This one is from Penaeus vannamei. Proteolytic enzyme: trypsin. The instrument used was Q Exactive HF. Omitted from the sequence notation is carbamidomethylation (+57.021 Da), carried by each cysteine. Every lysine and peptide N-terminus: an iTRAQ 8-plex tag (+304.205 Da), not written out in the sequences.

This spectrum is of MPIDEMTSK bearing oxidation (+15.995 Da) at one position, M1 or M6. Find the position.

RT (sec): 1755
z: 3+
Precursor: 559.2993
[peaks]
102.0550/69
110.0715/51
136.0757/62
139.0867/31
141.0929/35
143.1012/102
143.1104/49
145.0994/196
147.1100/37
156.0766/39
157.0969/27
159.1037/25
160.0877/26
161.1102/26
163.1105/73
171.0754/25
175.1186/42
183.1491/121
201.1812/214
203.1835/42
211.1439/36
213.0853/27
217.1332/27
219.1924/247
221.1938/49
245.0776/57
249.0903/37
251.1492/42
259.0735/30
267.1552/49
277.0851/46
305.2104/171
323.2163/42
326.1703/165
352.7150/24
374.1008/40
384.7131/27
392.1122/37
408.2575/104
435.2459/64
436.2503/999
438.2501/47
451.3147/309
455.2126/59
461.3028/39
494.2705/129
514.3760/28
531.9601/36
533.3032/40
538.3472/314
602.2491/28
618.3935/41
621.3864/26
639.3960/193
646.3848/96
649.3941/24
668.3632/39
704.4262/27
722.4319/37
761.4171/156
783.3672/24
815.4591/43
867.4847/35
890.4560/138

Placement on M6 fits b1 at 436.2503, b4 at 761.4171 and b5 at 890.4560; placement on M1 does not. Site: M6. Peptide: MPIDEM[Oxidation]TSK.

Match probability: 99%
Peaks accounted for: 102.0550 imm E, 183.1491 int(PI-CO), 211.1439 int(PI), 245.0776 int(DE), 249.0903 int(M[Oxidation]T), 259.0735 int(EM[Oxidation]-H2O), 277.0851 int(EM[Oxidation]), 305.2104 tag ion, 326.1703 int(PID), 374.1008 int(DEM[Oxidation]-H2O), 384.7131 y4-H2O^2+, 392.1122 int(DEM[Oxidation]), 408.2575 a1, 436.2503 b1, 451.3147 y1, 455.2126 int(PIDE), 533.3032 b2, 538.3472 y2, 602.2491 int(PIDEM[Oxidation]), 618.3935 a3, 621.3864 y3-H2O, 639.3960 y3, 646.3848 b3, 722.4319 y4-CH4SO, 761.4171 b4, 890.4560 b5